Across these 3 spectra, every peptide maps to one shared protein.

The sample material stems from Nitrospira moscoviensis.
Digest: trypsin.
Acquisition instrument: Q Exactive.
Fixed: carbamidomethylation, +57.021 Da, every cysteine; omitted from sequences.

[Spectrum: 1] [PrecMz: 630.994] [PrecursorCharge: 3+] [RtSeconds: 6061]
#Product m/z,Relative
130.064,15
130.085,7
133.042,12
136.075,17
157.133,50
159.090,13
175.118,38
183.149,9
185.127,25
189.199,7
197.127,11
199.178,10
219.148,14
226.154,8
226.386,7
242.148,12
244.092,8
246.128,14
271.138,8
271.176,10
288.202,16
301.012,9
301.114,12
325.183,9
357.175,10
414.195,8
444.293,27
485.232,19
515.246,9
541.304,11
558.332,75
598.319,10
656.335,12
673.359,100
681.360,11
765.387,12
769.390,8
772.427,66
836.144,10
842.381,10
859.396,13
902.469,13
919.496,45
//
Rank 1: AIGDQLTCLFVDNGVLR
Assignment confidence: 99%
Annotated peaks:
133.042: imm C(cam)
157.133: a2
175.118: y1
185.127: b2
242.148: b3
244.092: DQ internal
271.138: NGV internal
271.176: y2-NH3
288.202: y2
301.114: GDQ internal
357.175: b4
414.195: IGDQ internal
444.293: y4
485.232: b5
541.304: y5-NH3
558.332: y5
598.319: b6
656.335: y6-NH3
673.359: y6
681.360: b7-H2O
772.427: y7
859.396: b8
902.469: y8-NH3
919.496: y8

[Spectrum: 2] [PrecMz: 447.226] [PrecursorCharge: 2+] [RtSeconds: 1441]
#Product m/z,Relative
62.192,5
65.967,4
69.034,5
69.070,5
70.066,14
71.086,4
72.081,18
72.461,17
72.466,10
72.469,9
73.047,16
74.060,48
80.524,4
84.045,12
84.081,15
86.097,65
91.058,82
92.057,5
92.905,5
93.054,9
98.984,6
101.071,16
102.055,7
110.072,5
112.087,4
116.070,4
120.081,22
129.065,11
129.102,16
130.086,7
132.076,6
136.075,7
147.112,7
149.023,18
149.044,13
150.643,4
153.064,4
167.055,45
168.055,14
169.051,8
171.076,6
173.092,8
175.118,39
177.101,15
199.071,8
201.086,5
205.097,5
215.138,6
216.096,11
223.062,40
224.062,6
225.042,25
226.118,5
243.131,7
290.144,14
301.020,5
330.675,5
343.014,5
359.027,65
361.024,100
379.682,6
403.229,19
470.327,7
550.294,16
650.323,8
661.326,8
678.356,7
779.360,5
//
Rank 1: TNQFLDR
Assignment confidence: 99%
Annotated peaks:
74.060: a1
84.045: imm Q-NH3
86.097: imm L/I
101.071: imm Q
112.087: imm R-NH3
120.081: imm F
175.118: y1
199.071: b2-NH3
216.096: b2
290.144: y2
330.675: y5-H2O++
403.229: y3
550.294: y4
661.326: y5-NH3
678.356: y5

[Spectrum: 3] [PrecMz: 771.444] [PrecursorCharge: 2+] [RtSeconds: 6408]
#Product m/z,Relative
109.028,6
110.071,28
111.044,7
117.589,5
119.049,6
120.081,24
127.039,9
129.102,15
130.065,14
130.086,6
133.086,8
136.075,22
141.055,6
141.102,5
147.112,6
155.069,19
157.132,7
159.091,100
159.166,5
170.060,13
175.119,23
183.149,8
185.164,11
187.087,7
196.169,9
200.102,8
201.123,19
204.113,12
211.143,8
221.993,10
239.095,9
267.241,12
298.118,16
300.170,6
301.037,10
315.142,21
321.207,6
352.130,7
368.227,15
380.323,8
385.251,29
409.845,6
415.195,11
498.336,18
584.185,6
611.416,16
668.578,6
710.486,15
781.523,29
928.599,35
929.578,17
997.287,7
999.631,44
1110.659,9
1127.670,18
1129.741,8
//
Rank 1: DIWQAFAVLLPIR
Assignment confidence: 99%
Annotated peaks:
120.081: imm F
159.091: imm W
175.119: y1
183.149: LP-CO internal
200.102: QA internal
201.123: a2
211.143: LP internal
300.170: IW internal
315.142: WQ internal
368.227: y3-NH3
385.251: y3
415.195: b3
498.336: y4
611.416: y5
710.486: y6
781.523: y7
928.599: y8
999.631: y9
1110.659: y10-NH3
1127.670: y10

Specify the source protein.
GMP synthase [glutamine-hydrolyzing] (guaA, A0A0K2GB03).

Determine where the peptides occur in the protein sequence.
AIGDQLTCLFVDNGVLR (244-260), TNQFLDR (285-291), DIWQAFAVLLPIR (436-448).

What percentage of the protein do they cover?
Residues covered: 37; residues in the protein: 518; coverage: 7%.